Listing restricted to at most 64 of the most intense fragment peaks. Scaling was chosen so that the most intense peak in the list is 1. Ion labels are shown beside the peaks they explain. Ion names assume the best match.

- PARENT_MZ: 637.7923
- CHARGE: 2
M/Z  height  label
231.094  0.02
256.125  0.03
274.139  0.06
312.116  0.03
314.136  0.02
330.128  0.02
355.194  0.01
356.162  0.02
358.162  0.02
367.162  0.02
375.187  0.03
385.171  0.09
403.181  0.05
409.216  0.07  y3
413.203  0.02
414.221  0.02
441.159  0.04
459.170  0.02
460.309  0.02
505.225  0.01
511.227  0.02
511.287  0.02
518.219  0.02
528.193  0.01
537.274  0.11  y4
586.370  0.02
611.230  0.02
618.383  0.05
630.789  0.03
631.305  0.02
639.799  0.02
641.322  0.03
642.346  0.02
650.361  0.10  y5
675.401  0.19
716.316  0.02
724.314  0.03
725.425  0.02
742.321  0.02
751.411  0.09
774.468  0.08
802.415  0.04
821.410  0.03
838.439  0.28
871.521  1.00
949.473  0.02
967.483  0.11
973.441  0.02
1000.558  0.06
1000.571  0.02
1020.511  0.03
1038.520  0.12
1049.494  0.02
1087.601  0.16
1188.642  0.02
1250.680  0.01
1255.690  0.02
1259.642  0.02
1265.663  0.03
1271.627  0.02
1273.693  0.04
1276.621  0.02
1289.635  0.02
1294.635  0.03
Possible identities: {"NHEDELQSFR": 0.90}
Molecular formula: C53H79N17O20 | Explained intensity: 8% | Bond coverage: 3 of 9 | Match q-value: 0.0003 | Order not fixed by the main ion series: N1-E5, S8-R10

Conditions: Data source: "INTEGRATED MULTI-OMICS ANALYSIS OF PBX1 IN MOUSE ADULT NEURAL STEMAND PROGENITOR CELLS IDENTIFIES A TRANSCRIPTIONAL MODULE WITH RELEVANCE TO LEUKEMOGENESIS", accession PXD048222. In terms of species, the sample is from Mus musculus. Protein digestion was performed with trypsin. Source instrument: timsTOF Pro 2. Where isotope peaks gave a fragment's charge, it was converted to its singly charged m/z.